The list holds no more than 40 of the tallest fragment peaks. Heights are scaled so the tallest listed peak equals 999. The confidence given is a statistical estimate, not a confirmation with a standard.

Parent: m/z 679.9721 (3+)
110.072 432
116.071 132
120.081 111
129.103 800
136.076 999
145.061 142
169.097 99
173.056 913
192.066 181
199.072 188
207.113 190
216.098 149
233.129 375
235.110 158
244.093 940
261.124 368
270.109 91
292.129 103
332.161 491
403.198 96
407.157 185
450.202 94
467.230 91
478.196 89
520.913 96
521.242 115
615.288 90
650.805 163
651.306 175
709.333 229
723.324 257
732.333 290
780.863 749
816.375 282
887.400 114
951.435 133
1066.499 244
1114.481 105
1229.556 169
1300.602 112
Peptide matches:
- DGAYAPYAYGASKYYGSHP, 99%
Modified residues: none
Calculated mass: 2036.8905 Da
Explained intensity: 79%
Backbone bonds with an ion: 10 of 18
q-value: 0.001
Source protein: Cuticle protein 12.5-like isoform X1 (LOC103514025, A0A1S3D9B9)
Position in protein: 179-197
Neutral mass: 2036.894 Da
Order taken from the database: D1-G2, G10-K13, Y14-H18
Ion assignments:
110.072  Imm-H
116.071  y1
136.076  Imm-Y
145.061  a2
169.097  AP internal
173.056  b2
207.113  AY-CO internal
216.098  a3
233.129  PY-CO internal
235.110  AY internal
244.093  b3
261.124  PY internal
292.129  GAY internal
332.161  YAP internal
403.198  AYAP internal
407.157  b4
450.202  a5
478.196  b5
615.288  y11^2
650.805  y12^2
651.306  y12^2 iso1
723.324  y6
732.333  y13^2
780.863  y14^2
816.375  y15^2
1066.499  y10
1229.556  y11
1300.602  y12

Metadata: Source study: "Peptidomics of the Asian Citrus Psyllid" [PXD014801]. Sample organism: Diaphorina citri. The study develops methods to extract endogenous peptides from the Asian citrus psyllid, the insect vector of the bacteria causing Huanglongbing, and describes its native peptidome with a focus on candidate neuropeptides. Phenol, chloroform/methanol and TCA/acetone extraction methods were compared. Was there a digestion step? No, the peptides were measured without protease treatment. The instrument was Orbitrap Fusion Lumos.